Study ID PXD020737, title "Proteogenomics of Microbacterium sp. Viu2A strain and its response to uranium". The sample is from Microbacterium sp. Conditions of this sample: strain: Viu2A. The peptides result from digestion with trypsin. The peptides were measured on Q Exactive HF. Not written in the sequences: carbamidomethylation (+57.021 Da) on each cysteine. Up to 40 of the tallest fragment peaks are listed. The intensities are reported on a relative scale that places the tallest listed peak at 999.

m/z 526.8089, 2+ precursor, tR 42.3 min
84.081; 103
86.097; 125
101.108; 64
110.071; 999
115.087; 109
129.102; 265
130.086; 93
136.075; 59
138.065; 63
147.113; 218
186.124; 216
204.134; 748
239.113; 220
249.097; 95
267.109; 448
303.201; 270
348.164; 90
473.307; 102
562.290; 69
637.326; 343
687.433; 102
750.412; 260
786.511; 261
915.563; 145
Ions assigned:
ion	m/z
immonium K-NH3	84.081
immonium L/I	86.097
immonium K	101.108
immonium H	110.071
y1-H2O+	129.102
y1-NH3+	130.086
y1+	147.113
y2-H2O+	186.124
y2+	204.134
a2+	239.113
b2-H2O+	249.097
b2+	267.109
y3+	303.201
b3-H2O+	348.164
y5+	473.307
b5-H2O+	562.290
b6+	637.326
y7+	687.433
b7+	750.412
y8+	786.511
y9+	915.563
Shortlist:
* HEVTIGLVGK (almost certain, 99%)
Chemical formula: C47H81N13O14
Monoisotopic mass: 1051.6026 Da
Precursor error: +0.6 ppm
Intensity explained: 96%
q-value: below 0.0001